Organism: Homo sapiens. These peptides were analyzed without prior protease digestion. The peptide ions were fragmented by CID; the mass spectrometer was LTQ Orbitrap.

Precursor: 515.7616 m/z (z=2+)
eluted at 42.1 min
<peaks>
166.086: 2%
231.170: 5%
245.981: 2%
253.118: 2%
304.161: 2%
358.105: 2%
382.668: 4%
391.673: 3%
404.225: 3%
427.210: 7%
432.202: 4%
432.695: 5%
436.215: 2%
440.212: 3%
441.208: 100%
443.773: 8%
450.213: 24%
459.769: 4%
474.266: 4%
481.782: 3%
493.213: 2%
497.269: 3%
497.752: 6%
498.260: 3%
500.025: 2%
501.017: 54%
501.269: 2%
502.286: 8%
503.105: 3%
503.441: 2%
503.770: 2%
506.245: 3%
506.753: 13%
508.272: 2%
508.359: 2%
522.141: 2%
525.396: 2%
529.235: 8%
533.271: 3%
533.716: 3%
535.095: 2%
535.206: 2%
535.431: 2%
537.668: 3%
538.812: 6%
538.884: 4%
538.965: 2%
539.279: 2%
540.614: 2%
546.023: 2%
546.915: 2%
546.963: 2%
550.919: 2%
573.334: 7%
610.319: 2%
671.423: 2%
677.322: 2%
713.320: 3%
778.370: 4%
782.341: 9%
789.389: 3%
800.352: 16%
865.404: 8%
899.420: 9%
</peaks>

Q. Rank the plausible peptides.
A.
#1 REENPSSVL	high

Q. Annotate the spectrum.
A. 231.170: y2 | 391.673: b7-H2O^2 | 441.208: b8-H2O^2 | 450.213: b8^2 | 502.286: y5 | 506.753: precursor-H2O^2 | 529.235: b4 | 713.320: b6 | 782.341: b7-H2O | 800.352: b7 | 899.420: b8

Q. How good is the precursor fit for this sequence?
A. The m/z calculates to 515.7618, so the error is -0.4 ppm.

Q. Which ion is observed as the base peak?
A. At m/z 441.208: b8-H2O^2, corresponding to the first 8 residues (REENPSSV), charge 2+ after loss of water.

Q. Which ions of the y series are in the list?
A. y2 and y5.